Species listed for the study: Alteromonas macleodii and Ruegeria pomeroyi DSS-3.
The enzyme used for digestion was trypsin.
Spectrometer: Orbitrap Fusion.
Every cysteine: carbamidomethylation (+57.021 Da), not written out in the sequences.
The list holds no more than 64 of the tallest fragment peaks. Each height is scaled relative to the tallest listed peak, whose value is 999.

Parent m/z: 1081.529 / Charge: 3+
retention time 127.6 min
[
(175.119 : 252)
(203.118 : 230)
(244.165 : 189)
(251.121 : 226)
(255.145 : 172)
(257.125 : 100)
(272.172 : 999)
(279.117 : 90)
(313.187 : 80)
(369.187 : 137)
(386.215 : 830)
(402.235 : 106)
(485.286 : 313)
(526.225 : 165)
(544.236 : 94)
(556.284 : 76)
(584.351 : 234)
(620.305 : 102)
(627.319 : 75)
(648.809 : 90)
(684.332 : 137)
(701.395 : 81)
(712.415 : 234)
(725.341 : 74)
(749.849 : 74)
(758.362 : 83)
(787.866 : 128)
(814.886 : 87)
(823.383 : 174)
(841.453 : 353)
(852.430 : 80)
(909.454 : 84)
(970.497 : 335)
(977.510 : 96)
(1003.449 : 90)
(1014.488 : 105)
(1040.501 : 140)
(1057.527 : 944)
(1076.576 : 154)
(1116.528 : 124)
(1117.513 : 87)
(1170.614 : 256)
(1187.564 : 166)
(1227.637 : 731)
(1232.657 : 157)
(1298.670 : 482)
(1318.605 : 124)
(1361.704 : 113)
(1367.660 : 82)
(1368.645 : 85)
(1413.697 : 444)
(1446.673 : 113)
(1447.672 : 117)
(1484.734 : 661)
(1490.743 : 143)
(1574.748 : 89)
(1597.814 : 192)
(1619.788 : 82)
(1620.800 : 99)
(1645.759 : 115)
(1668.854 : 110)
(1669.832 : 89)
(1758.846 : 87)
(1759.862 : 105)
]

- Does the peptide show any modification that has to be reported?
  None to report.

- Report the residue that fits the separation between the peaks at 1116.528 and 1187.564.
  The gap comes to 71.036. The residue that fits is alanine (A), residue mass 71.037.

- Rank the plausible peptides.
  {"FMGPGAAYAHIAMQQAIADAGLSEEQVVNPR": 0.99}

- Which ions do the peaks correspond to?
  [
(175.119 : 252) y(1)
(203.118 : 230) ?
(244.165 : 189) ?
(251.121 : 226) a(2)
(255.145 : 172) y(2)-NH3
(257.125 : 100) int(QQ)
(272.172 : 999) y(2)
(279.117 : 90) b(2)
(313.187 : 80) int(QAI)
(369.187 : 137) y(3)-NH3
(386.215 : 830) y(3)
(402.235 : 106) ?
(485.286 : 313) y(4)
(526.225 : 165) ?
(544.236 : 94) ?
(556.284 : 76) ?
(584.351 : 234) y(5)
(620.305 : 102) ?
(627.319 : 75) ?
(648.809 : 90) ?
(684.332 : 137) ?
(701.395 : 81) ?
(712.415 : 234) y(6)
(725.341 : 74) ?
(749.849 : 74) ?
(758.362 : 83) ?
(787.866 : 128) b(15)++
(814.886 : 87) ?
(823.383 : 174) b(16)++
(841.453 : 353) y(7)
(852.430 : 80) ?
(909.454 : 84) ?
(970.497 : 335) y(8)
(977.510 : 96) ?
(1003.449 : 90) b(10)
(1014.488 : 105) ?
(1040.501 : 140) y(9)-NH3
(1057.527 : 944) y(9)
(1076.576 : 154) ?
(1116.528 : 124) b(11)
(1117.513 : 87) ?
(1170.614 : 256) y(10)
(1187.564 : 166) b(12)
(1227.637 : 731) y(11)
(1232.657 : 157) ?
(1298.670 : 482) y(12)
(1318.605 : 124) b(13)
(1361.704 : 113) ?
(1367.660 : 82) ?
(1368.645 : 85) ?
(1413.697 : 444) y(13)
(1446.673 : 113) b(14)
(1447.672 : 117) b(14) iso1
(1484.734 : 661) y(14)
(1490.743 : 143) ?
(1574.748 : 89) ?
(1597.814 : 192) y(15)
(1619.788 : 82) ?
(1620.800 : 99) ?
(1645.759 : 115) b(16)
(1668.854 : 110) y(16)
(1669.832 : 89) ?
(1758.846 : 87) b(17)
(1759.862 : 105) b(17) iso1
]

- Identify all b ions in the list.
  b2, b10, b11, b12, b13, b14, b15, b16 and b17.